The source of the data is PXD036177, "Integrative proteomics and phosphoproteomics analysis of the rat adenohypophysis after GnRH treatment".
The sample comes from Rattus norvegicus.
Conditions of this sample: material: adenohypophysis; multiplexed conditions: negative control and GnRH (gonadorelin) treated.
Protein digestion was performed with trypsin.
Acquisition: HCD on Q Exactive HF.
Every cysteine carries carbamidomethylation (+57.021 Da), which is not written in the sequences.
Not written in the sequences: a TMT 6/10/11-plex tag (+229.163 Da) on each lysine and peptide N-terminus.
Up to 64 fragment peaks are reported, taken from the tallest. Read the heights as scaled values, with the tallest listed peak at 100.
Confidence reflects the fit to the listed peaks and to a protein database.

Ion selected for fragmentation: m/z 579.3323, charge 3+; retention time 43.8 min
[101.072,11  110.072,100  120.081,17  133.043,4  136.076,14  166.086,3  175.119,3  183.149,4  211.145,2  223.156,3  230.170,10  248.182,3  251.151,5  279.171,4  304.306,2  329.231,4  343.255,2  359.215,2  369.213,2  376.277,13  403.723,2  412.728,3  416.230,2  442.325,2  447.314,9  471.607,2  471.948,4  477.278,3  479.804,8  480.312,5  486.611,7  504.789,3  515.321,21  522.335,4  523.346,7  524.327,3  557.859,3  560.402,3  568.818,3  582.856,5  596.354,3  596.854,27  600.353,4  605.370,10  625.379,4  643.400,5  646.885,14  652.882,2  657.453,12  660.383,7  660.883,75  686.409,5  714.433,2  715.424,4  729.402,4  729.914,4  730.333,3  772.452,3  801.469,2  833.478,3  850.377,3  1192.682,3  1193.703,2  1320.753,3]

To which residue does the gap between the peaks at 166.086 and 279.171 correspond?
The spacing comes out at 113.085. That corresponds to leucine or isoleucine (L/I), residue mass 113.084.

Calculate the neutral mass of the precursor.
First m/z − 1.00728, then × 3: 1734.975 Da.

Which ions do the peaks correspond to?
101.072 Imm-Q; 110.072 Imm-H; 120.081 Imm-F; 136.076 Imm-Y; 166.086 y1; 223.156 internal-HL-CO; 230.170 cleaved tag; 251.151 internal-HL; 279.171 y2; 359.215 b1; 416.230 y3; 479.804 b4^2; 515.321 b5^2; 596.854 b6^2; 660.883 b7^2; 1320.753 b7

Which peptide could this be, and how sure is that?
EKLEAYQHLF
How sure: 0.99